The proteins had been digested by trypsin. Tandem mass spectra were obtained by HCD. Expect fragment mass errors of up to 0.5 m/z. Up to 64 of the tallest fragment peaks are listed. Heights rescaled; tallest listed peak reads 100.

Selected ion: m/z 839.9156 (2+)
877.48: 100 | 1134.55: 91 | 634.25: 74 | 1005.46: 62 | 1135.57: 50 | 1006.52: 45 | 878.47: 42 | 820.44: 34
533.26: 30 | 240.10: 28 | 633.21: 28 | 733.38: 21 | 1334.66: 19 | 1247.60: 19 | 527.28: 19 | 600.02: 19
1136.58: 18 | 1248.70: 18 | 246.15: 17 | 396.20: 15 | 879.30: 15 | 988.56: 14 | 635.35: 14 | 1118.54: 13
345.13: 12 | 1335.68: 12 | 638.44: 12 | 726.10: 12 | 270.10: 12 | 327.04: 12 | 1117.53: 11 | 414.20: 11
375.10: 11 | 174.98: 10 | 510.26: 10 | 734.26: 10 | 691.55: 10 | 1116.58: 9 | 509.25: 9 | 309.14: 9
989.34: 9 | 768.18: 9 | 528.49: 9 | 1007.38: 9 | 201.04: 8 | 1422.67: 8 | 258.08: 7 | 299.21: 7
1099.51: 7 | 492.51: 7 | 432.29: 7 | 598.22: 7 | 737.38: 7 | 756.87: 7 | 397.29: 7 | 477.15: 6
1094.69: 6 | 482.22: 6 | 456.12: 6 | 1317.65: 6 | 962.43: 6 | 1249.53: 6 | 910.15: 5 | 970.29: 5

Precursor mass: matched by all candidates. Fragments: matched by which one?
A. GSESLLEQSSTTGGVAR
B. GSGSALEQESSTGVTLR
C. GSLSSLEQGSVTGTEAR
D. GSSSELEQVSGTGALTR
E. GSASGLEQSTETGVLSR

Candidate C, GSLSSLEQGSVTGTEAR. Counting the matched b and y ions gives 7 for A, 5 for B, 16 for C, 4 for D and 3 for E.

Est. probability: 0.99
Assigned peaks: y1+ = 174.98, b3-H2O+ = 240.10, y2+ = 246.15, b3+ = 258.08, b4-H2O+ = 327.04, b4+ = 345.13, y3+ = 375.10, b5-H2O+ = 414.20, b5+ = 432.29, b6-H2O+ = 527.28, y5+ = 533.26, y6+ = 634.25, y6+ 13C = 635.35, y7+ = 733.38, y7+ 13C = 734.26, y15++ = 768.18, y8+ = 820.44, y9+ = 877.48, y9+ 13C = 878.47, y10-NH3+ = 988.56, y10+ = 1005.46, y10+ 13C = 1006.52, y11-H2O+ = 1116.58, y11-NH3+ = 1117.53, a12+ = 1118.54, y11+ = 1134.55, y11+ 13C = 1135.57, y12+ = 1247.60, y12+ 13C = 1248.70, y13-NH3+ = 1317.65, y13+ = 1334.66, y13+ 13C = 1335.68